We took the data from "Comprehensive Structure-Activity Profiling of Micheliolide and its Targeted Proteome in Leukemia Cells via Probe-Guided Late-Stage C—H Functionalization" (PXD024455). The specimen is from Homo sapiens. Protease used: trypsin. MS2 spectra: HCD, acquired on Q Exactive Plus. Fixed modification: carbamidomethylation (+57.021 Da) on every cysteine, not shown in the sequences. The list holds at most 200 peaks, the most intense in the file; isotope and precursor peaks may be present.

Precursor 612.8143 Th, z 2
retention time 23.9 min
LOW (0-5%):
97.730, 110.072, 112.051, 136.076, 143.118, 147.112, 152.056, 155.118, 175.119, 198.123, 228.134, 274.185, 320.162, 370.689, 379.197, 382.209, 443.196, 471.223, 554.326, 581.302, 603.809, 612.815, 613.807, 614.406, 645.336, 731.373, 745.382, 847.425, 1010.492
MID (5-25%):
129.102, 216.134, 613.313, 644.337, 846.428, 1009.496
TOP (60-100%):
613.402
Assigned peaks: y_1 (175.119); y_2 (274.185); y_6 (644.337); y_7 (745.382); y_8 (846.428); y_9 (1009.496); b_2 (216.134); b_3 (379.197); b_2-H2O (198.123); precursor-H2O++ (603.809); precursor++ (612.815); imm. Y (136.076); y_6 M+1 (645.336); y_8 M+1 (847.425); y_9 M+1 (1010.492)
Putative IDs:
1) SKYTTPSGEVR	99%
PTMs: none
Molecular formula: C52H85N15O19
Monoisotopic mass: 1223.6146 Da
Precursor error: -0.5 ppm
Bonds covered: 6 of 10
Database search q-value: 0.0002
Stretches of unproven order: S1-K2, P6-E9